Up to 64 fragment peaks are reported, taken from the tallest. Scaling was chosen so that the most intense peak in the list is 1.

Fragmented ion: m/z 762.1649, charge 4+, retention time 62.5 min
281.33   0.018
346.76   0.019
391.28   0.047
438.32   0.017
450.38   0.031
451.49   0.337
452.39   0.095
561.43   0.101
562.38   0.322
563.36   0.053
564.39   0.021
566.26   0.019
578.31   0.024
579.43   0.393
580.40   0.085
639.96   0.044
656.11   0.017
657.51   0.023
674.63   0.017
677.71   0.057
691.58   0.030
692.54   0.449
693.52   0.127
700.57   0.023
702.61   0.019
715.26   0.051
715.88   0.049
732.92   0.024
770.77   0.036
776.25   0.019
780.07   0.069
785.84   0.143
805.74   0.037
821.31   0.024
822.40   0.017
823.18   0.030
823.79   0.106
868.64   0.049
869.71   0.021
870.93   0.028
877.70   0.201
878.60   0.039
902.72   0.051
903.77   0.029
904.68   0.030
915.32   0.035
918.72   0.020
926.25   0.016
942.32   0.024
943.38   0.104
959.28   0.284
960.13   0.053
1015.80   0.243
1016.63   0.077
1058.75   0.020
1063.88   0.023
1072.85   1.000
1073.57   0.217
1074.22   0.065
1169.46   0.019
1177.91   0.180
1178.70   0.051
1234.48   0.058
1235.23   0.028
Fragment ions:
b15++	1072.85
y3+	692.54
y2+	579.43
y1+	451.49
y2-NH3+	562.38
b13++	959.28
b14++	1015.80
b12++	877.70
b17++	1177.91
y3+ iso1	693.52
y2-H2O+	561.43
y2+ iso1	580.40
y2-NH3+ iso1	563.36
y5+	902.72
y4+	805.74
y5+ iso1	903.77
Candidate peptides:
* [iTRAQ8plex]-FSDLTEEEFHTIYLNPLLQK[iTRAQ8plex] (confidence 99%)
Formula: C127[13C]14H217N31[15N]2O41
Calculated monoisotopic mass: 3044.6320 Da
Error: -0.5 ppm
Protein match: Cathepsin F (Ctsf, Q499S6)

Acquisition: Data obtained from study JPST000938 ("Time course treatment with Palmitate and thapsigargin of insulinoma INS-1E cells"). This sample is of Rattus rattus origin. Experimental condition: material: INS-1E insulinoma cells; strain: INS-1E. The enzyme used for digestion was trypsin. Instrument: LTQ Orbitrap Velos (fragmentation by CID). MS2 resolution: low (0.5 m/z tolerance).